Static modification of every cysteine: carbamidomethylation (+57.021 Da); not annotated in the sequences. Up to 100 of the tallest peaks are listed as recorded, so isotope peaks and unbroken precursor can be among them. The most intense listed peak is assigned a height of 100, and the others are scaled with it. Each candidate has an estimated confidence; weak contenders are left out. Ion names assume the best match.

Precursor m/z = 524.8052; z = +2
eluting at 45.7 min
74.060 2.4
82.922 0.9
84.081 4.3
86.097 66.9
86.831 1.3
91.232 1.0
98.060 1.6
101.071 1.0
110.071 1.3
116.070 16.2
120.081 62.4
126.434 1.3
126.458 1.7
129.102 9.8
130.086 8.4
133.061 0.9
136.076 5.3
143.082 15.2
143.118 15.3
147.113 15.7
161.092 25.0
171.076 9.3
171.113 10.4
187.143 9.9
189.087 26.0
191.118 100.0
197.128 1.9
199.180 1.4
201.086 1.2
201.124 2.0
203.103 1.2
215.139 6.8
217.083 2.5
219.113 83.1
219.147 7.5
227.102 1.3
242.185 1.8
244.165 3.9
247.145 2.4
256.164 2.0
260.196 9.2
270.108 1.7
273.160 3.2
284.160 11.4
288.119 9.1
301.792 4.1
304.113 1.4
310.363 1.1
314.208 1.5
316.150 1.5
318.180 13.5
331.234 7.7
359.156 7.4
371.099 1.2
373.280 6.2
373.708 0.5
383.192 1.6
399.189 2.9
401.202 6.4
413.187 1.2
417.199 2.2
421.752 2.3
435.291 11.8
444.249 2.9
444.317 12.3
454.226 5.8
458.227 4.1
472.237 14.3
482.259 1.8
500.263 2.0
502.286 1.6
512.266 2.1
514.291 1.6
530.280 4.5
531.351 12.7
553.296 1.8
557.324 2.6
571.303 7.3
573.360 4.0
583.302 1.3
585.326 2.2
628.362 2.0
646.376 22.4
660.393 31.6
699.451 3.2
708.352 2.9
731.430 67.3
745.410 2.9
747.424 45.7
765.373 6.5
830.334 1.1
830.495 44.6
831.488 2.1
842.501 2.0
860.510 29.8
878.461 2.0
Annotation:
147.113,y1 +K
260.196,y2 +I
373.280,y3 +L
444.317,y4 +A
573.360,y5 +E
660.393,y6 +S
731.430,y7 +A
830.495,y8 +V
219.113,b2 +AF
318.180,b3 +V
129.102,y1-H2O
130.086,y1-NH3
242.185,y2-H2O
191.118,a2
143.118,internal VA-CO
171.113,internal VA
189.087,internal SE-CO
201.086,internal EA
217.083,internal SE
219.147,internal FV-CO
247.145,internal FV
270.108,internal ASE-H2O
288.119,internal ASE
359.156,internal ASEA
401.202,internal SEAL
84.081,K-NH3 immonium
86.097,L/I immonium
120.081,F immonium
Candidates, best first:
  AFVASEALIK (firm, 99%)
Modified residues: none
Chemical formula: C49H81N11O14
Calculated monoisotopic mass: 1047.5964 Da
Error: -0.6 ppm
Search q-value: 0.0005
Protein: Ribosomal protein (SMACR_06705, A0A8S8ZX73)
Residues: 109-118
Termini: one end was not made by the enzyme

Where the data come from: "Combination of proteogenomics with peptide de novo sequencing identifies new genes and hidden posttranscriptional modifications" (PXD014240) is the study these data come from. The material is from Sordaria macrospora. The sample: strain: R19027 (wild type); genotype: wild type; genome: PRJNA391581; material: mycelium; time: 7 days; medium: BMM liquid medium; method: trypsin digestion, pH 8. The sample was digested using trypsin.